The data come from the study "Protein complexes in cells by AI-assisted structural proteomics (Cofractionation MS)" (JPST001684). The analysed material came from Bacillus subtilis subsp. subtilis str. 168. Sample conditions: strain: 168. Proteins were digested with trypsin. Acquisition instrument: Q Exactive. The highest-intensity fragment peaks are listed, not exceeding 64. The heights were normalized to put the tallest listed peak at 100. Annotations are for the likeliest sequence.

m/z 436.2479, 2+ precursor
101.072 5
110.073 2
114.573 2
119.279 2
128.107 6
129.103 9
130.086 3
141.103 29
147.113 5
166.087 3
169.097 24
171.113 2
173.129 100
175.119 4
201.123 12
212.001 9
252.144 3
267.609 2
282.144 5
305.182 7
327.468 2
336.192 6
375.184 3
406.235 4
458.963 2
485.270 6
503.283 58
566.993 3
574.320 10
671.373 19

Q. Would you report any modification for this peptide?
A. The answer is no.

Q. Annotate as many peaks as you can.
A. y1 +K (147.113), y3 +TG (305.182), y4 +T (406.235), y5 +P (503.283), y5++ (252.144), y6 +A (574.320), y7 +P (671.373), y7++ (336.192), b2 +TV (201.123), y1-H2O (129.103), y1-NH3 (130.086), y5-H2O (485.270), a2 (173.129), int PA-CO (141.103), int PA (169.097)

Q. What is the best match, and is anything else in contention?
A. TVPAPTTGK (near certain)

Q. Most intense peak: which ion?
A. m/z 173.129 is a2: the first 2 residues (TV), charge 1+, minus CO.

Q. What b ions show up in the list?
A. b2.